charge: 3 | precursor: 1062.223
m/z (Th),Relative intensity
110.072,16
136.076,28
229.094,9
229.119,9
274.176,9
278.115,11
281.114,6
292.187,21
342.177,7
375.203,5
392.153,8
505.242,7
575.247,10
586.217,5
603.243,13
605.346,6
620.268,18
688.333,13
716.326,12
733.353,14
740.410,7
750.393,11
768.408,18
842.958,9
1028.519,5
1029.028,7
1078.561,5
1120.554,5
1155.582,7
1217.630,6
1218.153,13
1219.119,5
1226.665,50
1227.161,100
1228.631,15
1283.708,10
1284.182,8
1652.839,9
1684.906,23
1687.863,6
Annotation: y2 (292.187); y5 (605.346); y16 (1684.906); y16^2+ (842.958); y19^2+ (1028.519); y23^2+ (1226.665); b2 (229.119); b5 (620.268); b6 (733.353); y2-H2O (274.176); y23-H2O^2+ (1217.630); y23-NH3^2+ (1218.153); b5-NH3 (603.243); b6-NH3 (716.326); internal-NN (229.094); internal-YN (278.115); internal-NNI (342.177); internal-YNNI (505.242); immonium H (110.072); immonium Y (136.076); y19^2+ 13C (1029.028); y23^2+ 13C (1227.161)
Peptide: LDYNNIPTVVFSHPPIGTVGLTEDEAIHK(+8) 90%
PTMs: a heavy SILAC label on K29 | Molecular formula: C138[13C]6H222N34[15N]2O45 | Protein match: Glutathione reductase, mitochondrial (GSR, P00390) | Species: Homo sapiens | Observed mass: 3183.647 Da | Order not shown by the fragments: L1-D2, Y3-N5, P7-V10, F11-H13, P14-D24, E25-I27, H28-K29

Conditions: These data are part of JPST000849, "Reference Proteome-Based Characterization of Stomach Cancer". The sample comes from Homo sapiens. Recorded for this sample: strain: SNU-16; material: cells; health: stomach cancer; fraction: fraction 6. enzyme=trypsin. Setup: Q Exactive, HCD.